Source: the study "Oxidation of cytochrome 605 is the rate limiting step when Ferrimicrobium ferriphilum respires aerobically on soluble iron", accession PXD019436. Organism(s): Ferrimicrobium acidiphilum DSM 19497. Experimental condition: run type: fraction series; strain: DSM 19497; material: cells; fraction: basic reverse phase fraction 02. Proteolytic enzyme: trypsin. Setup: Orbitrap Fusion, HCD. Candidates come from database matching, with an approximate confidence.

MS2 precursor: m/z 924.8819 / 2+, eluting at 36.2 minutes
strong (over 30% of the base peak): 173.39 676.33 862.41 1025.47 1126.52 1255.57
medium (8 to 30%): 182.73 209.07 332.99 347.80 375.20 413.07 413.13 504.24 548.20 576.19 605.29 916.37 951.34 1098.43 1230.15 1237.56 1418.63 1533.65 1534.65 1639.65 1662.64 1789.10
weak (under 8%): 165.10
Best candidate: EGEDYETYWATQ[+0.9840]AER
Confidence: 99%
Molecular formula: C80H109N19O32; Calculated monoisotopic mass: 1847.7486 Da; Precursor mass error: +0.3 ppm; Matched intensity: 75%; Backbone bonds with an ion: 10 of 14; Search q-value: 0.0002; Source protein: Acetate--CoA ligase (acsA2, A0A0D8FRT3); Protein's organism: Ferrimicrobium acidiphilum; Measured neutral mass: 1847.749 Da; Order not shown by the fragments: E1-E3, A13-R15
Fragment assignments:
| m/z | ion |
|---|---|
| 375.20 | y3 |
| 413.13 | b4-H2O |
| 504.24 | y4 |
| 576.19 | b5-H2O |
| 605.29 | y5 |
| 676.33 | y6 |
| 862.41 | y7 |
| 916.37 | parent-NH3 2+ |
| 1025.47 | y8 |
| 1126.52 | y9 |
| 1237.56 | y10-H2O |
| 1255.57 | y10 |
| 1418.63 | y11 |
| 1533.65 | y12 |
| 1534.65 | y12 isotope |